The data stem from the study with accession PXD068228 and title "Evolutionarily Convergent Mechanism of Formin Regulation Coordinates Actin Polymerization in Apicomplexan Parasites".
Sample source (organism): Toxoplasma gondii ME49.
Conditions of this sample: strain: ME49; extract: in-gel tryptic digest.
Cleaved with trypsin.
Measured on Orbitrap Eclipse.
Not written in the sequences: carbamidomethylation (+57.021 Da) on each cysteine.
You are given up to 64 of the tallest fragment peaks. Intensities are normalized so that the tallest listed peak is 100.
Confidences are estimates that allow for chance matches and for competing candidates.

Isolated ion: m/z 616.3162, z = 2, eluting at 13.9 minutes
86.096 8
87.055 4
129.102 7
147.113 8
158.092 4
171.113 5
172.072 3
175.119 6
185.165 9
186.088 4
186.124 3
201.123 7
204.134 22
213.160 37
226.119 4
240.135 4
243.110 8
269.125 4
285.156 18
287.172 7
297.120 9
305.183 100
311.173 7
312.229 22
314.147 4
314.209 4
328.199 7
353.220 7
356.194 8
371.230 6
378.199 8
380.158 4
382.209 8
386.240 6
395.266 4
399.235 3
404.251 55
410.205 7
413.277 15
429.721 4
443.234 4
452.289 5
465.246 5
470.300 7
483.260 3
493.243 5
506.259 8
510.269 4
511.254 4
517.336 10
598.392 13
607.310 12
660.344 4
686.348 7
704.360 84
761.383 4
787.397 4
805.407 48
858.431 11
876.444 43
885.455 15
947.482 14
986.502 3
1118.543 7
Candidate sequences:
  LGNAATPTGASGSK, probability 98%
Mods: none
Formula: C50H86N16O20
Intensity explained: 45%
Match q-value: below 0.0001
Neutral mass: 1230.618 Da
Order not shown by the fragments: G9-A10, S11-S13
Assigned peaks:
86.096 8 imm(L/I)
87.055 4 imm(N)
129.102 7 y1-H2O
147.113 8 y1
158.092 4 int NA-CO
171.113 5 b2
172.072 3 int GN
175.119 6 ?
185.165 9 ?
186.088 4 int NA
186.124 3 ?
201.123 7 ?
204.134 22 ?
213.160 37 ?
226.119 4 ?
240.135 4 ?
243.110 8 int GNA
269.125 4 ?
285.156 18 b3
287.172 7 ?
297.120 9 ?
305.183 100 ?
311.173 7 ?
312.229 22 ?
314.147 4 int GNAA
314.209 4 ?
328.199 7 a4
353.220 7 ?
356.194 8 b4
371.230 6 ?
378.199 8 y4
380.158 4 ?
382.209 8 ?
386.240 6 ?
395.266 4 ?
399.235 3 ?
404.251 55 ?
410.205 7 b5-NH3
413.277 15 ?
429.721 4 y10-H2O(2+)
443.234 4 ?
452.289 5 ?
465.246 5 ?
470.300 7 ?
483.260 3 ?
493.243 5 ?
506.259 8 y6
510.269 4 b6-H2O
511.254 4 b6-NH3
517.336 10 ?
598.392 13 ?
607.310 12 y7
660.344 4 ?
686.348 7 y8-H2O
704.360 84 y8
761.383 4 ?
787.397 4 y9-H2O
805.407 48 y9
858.431 11 y10-H2O
876.444 43 y10
885.455 15 ?
947.482 14 y11
986.502 3 ?
1118.543 7 y13